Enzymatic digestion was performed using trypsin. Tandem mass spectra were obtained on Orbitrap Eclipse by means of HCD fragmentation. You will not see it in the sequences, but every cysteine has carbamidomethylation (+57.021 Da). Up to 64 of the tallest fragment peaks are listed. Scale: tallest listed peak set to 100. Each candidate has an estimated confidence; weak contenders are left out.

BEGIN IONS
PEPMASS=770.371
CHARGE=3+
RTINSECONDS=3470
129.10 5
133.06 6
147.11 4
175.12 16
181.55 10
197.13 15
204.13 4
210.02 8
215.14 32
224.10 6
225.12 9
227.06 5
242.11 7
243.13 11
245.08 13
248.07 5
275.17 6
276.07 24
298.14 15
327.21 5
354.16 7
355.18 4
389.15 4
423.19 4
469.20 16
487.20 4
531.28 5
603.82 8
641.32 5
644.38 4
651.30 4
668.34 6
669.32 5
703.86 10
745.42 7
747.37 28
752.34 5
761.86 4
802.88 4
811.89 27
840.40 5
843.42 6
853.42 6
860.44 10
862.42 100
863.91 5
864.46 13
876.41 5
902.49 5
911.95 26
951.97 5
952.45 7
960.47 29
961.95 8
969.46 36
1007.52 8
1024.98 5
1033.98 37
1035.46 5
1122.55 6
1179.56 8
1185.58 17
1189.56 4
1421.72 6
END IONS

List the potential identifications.
* ELEDVTESAESMNREVTTLR 0.99

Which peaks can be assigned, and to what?
m/z 175.12: y1
m/z 603.82: y10++
m/z 668.34: y11++
m/z 703.86: y12++
m/z 747.37: y13++
m/z 811.89: y14++
m/z 862.42: y15++
m/z 911.95: y16++
m/z 969.46: y17++
m/z 1033.98: y18++
m/z 243.13: b2
m/z 487.20: b4
m/z 853.42: y15-H2O++
m/z 960.47: y17-H2O++
m/z 1024.98: y18-H2O++
m/z 225.12: b2-H2O
m/z 354.16: b3-H2O
m/z 469.20: b4-H2O
m/z 215.14: a2
m/z 245.08: internal ED